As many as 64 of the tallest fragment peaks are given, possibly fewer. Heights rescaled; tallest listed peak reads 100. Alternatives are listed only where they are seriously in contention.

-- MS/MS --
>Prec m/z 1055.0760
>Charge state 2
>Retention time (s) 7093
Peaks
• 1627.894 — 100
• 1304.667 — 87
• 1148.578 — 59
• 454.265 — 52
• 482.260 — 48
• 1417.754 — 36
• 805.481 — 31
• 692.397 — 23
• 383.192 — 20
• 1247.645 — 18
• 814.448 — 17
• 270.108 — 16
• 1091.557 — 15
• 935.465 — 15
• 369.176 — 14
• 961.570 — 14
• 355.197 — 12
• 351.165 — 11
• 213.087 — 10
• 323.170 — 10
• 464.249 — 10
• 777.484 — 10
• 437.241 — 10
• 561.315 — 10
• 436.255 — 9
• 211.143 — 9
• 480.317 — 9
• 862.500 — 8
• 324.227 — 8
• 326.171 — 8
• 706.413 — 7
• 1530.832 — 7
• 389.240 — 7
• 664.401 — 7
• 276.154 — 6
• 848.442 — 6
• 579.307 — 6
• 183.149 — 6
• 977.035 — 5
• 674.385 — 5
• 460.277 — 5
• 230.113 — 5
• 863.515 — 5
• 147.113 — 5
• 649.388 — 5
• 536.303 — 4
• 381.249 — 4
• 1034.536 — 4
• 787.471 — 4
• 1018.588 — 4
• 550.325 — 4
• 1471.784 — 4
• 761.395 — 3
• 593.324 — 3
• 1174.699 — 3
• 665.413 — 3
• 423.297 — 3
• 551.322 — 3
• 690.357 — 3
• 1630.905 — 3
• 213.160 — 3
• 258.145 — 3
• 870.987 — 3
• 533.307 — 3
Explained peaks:
147.113 y1 +K
276.154 y2 +E
389.240 y3 +L
460.277 y4 +A
690.357 y6 +ET
761.395 y7 +A
848.442 y8 +S
935.465 y9 +S
1034.536 y10 +V
1091.557 y11 +G
1148.578 y12 +G
1247.645 y13 +V
1304.667 y14 +G
1417.754 y15 +I
1530.832 y16 +I
1627.894 y17 +P
814.448 y17++
870.987 y18++ +L
977.035 y20++ +PD
369.176 b4
482.260 b5 +L
579.307 b6 +P
692.397 b7 +I
805.481 b8 +I
862.500 b9 +G
961.570 b10 +V
1018.588 b11 +G
258.145 y2-H2O
351.165 b4-H2O
464.249 b5-H2O
674.385 b7-H2O
787.471 b8-H2O
454.265 a5
551.322 a6
664.401 a7
777.484 a8
183.149 LP-CO internal
211.143 LP internal
213.087 PD internal
270.108 GPD internal
324.227 LPI internal
326.171 PDL internal
381.249 PIIG internal
383.192 GPDL internal
480.317 PIIGV internal
649.388 PDLPII internal
What it could be:
- VGPDLPIIGVGGVSSAETALEK (prob. 0.99)
Monoisotopic mass: 2108.1365 Da
Precursor error: +0.4 ppm
Matched intensity: 88%
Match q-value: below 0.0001
Observed mass: 2108.137 Da

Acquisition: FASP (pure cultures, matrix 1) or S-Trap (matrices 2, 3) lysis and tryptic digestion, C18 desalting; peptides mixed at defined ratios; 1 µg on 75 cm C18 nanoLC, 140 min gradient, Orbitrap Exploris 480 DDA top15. Enzymatic digestion was performed using trypsin. The fragmentation method was HCD, and the measurements were made on Orbitrap Exploris 480.